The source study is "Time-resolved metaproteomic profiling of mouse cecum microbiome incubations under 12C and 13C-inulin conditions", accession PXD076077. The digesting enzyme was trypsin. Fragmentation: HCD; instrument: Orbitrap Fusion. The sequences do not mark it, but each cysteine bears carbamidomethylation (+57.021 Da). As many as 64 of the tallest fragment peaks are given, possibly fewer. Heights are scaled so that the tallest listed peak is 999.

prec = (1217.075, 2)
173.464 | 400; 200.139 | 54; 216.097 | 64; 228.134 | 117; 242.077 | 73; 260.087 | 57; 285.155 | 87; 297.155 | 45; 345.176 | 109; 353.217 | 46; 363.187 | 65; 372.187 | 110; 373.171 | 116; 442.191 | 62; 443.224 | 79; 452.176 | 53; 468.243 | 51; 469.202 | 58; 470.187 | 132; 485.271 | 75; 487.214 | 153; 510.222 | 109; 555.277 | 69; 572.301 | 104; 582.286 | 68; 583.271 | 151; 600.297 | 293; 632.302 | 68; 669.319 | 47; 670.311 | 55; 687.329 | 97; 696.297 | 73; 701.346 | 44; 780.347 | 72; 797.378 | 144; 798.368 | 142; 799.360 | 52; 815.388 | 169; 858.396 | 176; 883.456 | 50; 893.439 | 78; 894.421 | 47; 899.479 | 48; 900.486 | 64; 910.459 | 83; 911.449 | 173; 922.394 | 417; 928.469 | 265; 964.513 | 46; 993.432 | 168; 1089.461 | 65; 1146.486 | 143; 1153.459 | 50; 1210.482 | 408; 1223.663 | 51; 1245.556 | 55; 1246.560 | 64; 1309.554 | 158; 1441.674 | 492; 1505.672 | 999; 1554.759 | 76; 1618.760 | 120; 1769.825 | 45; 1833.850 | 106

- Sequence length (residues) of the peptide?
  22 amino acid residues.

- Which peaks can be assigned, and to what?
  363.187 = y3 | 510.222 = y4 | 696.297 = y5 | 922.394 = y7 | 993.432 = y8 | 1153.459 = y9 | 1210.482 = y10 | 1309.554 = y11 | 1505.672 = y13 | 1618.760 = y14 | 1833.850 = y16 | 260.087 = b3 | 373.171 = b4 | 487.214 = b5 | 600.297 = b6 | 687.329 = b7 | 815.388 = b8 | 928.469 = b9 | 1223.663 = b12 | 345.176 = y3-18 | 632.302 = y5-64 | 858.396 = y7-64 | 1089.461 = y9-64 | 1146.486 = y10-64 | 1245.556 = y11-64 | 1441.674 = y13-64 | 1554.759 = y14-64 | 242.077 = b3-18 | 469.202 = b5-18 | 470.187 = b5-17 | 582.286 = b6-18 | 583.271 = b6-17 | 669.319 = b7-18 | 797.378 = b8-18 | 798.368 = b8-17 | 910.459 = b9-18 | 911.449 = b9-17 | 572.301 = a6 | 200.139 = int(LN-28) | 216.097 = int(SQ) | 228.134 = int(LN) | 285.155 = int(GLN) | 353.217 = int(PVVG) | 372.187 = int(SGLN) | 443.224 = int(NISQ) | 1246.560 = y11-64 M+1

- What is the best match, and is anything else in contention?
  {"DSGLNISQLPVVGCAPEWM[+15.9949]SEK": "near certain, 99%"}

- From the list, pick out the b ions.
  b3, b4, b5, b6, b7, b8, b9 and b12.

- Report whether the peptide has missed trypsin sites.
  It has none.

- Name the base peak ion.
  Identity of m/z 1505.672: y13 - the last 13 residues (PVVGCAPEWMSEK), charge 1+.

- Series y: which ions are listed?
  y3, y4, y5, y7, y8, y9, y10, y11, y13, y14 and y16.